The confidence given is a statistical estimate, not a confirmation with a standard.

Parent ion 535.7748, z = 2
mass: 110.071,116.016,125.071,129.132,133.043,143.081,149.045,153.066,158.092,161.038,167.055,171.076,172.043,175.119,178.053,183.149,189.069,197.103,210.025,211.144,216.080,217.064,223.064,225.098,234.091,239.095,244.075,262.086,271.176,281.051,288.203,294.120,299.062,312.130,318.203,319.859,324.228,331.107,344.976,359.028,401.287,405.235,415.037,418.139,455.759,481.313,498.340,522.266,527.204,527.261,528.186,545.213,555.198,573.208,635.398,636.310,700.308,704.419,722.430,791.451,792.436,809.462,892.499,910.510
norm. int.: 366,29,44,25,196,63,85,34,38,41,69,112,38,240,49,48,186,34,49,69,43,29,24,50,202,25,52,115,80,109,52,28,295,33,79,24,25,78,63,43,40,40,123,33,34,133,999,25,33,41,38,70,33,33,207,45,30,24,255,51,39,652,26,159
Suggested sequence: C[Carbamidomethyl]TSSHPIIR
Confidence in the match: 99%
Modified residues: carbamidomethylation on C1
Molecular formula: C44H75N15O14S
Theoretical neutral mass: 1069.5339 Da
Explained intensity: 72%
Cleavages seen: 8 of 8
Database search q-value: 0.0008
Organism: Mus musculus
Order not fixed by the main ion series: none
Fragment annotation: Imm-H = 110.071, a1+ = 133.043, y1-NH3+ = 158.092, y1+ = 175.119, int PI-CO = 183.149, int SH-CO = 197.103, int PI = 211.144, int SH = 225.098, a2+ = 234.091, b2-H2O+ = 244.075, b2+ = 262.086, y2-NH3+ = 271.176, y2+ = 288.203, int SSH-H2O = 294.120, int SSH = 312.130, y5++ = 318.203, int PII = 324.228, b3-H2O+ = 331.107, y3+ = 401.287, y7++ = 405.235, b4-H2O+ = 418.139, y8++ = 455.759, y4-NH3+ = 481.313, y4+ = 498.340, parent-NH3++ = 527.261, a5+ = 545.213, b5-H2O+ = 555.198, b5+ = 573.208, y5+ = 635.398, y6-H2O+ = 704.419, y6+ = 722.430, y7-H2O+ = 791.451, y7-NH3+ = 792.436, y7+ = 809.462, y8-H2O+ = 892.499, y8+ = 910.510

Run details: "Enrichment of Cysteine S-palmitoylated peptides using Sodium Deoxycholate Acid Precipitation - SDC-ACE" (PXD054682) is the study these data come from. The study covers Acyrthosiphon pisum and Mus musculus. Sample details: material: tissue membrane protein fraction (pooled TMT mix of six tissues); tmt channels: kidney, heart, brain, liver, brown adipose tissue, white adipose tissue (2 replicates each), tissue mixture; extract: SDC-ACE enriched de-palmitoylated peptides; method: TMTpro labelling, high pH RP fractionation, Orbitrap Exploris 480, HCD; fraction: high pH fraction 02. Digested with trypsin. Fragmentation = HCD.